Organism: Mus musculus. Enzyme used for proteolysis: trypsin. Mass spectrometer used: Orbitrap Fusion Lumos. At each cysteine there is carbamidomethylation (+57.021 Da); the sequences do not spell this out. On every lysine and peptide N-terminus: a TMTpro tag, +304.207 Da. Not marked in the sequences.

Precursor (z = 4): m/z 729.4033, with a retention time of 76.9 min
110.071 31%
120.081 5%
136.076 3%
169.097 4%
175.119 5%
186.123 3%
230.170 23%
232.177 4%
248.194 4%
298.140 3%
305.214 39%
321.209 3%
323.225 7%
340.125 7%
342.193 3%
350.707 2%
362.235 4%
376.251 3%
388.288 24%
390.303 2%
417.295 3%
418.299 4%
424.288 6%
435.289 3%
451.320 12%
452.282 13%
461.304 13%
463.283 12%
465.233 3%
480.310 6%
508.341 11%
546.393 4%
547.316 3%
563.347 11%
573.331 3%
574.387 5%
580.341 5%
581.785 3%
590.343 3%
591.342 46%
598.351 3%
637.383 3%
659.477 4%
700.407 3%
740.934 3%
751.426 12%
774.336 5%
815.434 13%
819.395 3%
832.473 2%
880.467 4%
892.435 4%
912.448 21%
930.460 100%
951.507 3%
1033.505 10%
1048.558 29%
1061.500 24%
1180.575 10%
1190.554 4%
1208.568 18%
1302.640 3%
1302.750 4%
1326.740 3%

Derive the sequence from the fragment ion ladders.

Since the precursor at m/z 729.4033 has charge 4+, its neutral mass is 2913.584 Da.

In the y series, reading runs from the C-terminus and begins at water plus a proton (19.018):
y1 451.320: +432.302 = K(+304.21)
y2 508.341: +57.021 = G
y3 637.383: +129.042 = E
y? 751.426: +114.043 = perhaps N, or G + G
y? 880.467: +129.041 = E
y? 951.507: +71.040 = A
y? 1048.558: +97.051 = P
Beyond the last y ion, up to the whole peptide (MH+): 1866.03 = an unresolved gap

b ions, from the N-terminus, starting at a proton (1.007):
b1 362.235: +361.228 = G with the terminal +304.21
b2 463.283: +101.048 = T
b3 591.342: +128.059 = Q
b5 815.434: +224.092 = a gap that could be H + S
b6 930.460: +115.026 = D
b7 1061.500: +131.040 = M
b8 1208.568: +147.068 = F

Given the precursor mass, the b ion at 1208.568 and the y ion at 1048.558 break bonds that are 658.47 apart: an unresolved gap

So far the sequence reads GTQ<gap 224.092>DMF<gap 658.47>PAE<gap 114.043>EGK, with masses in place of the unread parts.

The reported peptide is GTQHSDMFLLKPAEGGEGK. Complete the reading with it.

224.092: HS, 224.091 by calculation
658.47: LLK(tmtpro), 658.470 by calculation
114.043: GG, 114.043 by calculation
Its calculated mass is 2913.584 Da, and the precursor gives 2913.584.

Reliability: confident
Fragment annotation:
110.07: immonium H
120.08: immonium F
169.10: PA internal
298.14: PAE internal
305.21: tag ion
340.13: HSD internal
362.24: b1
435.29: a2
451.32: y1
463.28: b2
508.34: y2
546.39: LK internal
563.35: a3
573.33: b3-H2O
591.34: b3
637.38: y3
659.48: LLK internal
740.93: y9++
751.43: y5
815.43: b5
880.47: y6
912.45: b6-H2O
930.46: b6
951.51: y7
1033.51: a7
1048.56: y8
1061.50: b7
1180.58: a8
1190.55: b8-H2O
1208.57: b8